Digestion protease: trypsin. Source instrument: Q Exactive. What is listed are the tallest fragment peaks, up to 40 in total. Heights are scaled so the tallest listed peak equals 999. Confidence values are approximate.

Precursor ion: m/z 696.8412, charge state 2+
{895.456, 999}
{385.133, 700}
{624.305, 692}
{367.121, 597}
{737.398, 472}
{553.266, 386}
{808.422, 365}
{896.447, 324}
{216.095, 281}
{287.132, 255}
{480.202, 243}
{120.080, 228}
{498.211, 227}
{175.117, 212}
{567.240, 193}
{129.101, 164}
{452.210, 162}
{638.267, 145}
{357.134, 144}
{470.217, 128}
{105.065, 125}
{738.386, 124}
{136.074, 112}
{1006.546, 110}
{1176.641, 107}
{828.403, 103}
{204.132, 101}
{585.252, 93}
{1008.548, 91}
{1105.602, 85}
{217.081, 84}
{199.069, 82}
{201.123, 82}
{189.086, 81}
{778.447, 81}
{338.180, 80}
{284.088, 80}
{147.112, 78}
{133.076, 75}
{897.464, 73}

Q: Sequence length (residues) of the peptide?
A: 13 residues long.

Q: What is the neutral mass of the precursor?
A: 1391.668 Da, from (m/z − 1.00728) × 2.

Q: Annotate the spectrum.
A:
175.117 y1 +R
338.180 y2 +Y
553.266 y4 +SQ
624.305 y5 +A
737.398 y6 +I
808.422 y7 +A
895.456 y8 +S
1008.548 y9 +L
284.088 b3 +[-17.0265]-QGD
385.133 b4 +T
498.211 b5 +L
585.252 b6 +S
367.121 b4-H2O
480.202 b5-H2O
567.240 b6-H2O
638.267 b7-H2O
189.086 internal DT-CO
199.069 internal DT-H2O
201.123 internal LS
216.095 internal SQ
217.081 internal DT
287.132 internal ASQ
136.074 Y immonium

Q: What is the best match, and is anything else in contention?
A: [-17.0265]-QGDTLSAIASQYR [99%]

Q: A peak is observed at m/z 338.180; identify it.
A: The ion y2 accounts for m/z 338.180: the last 2 residues (YR), charge 1+.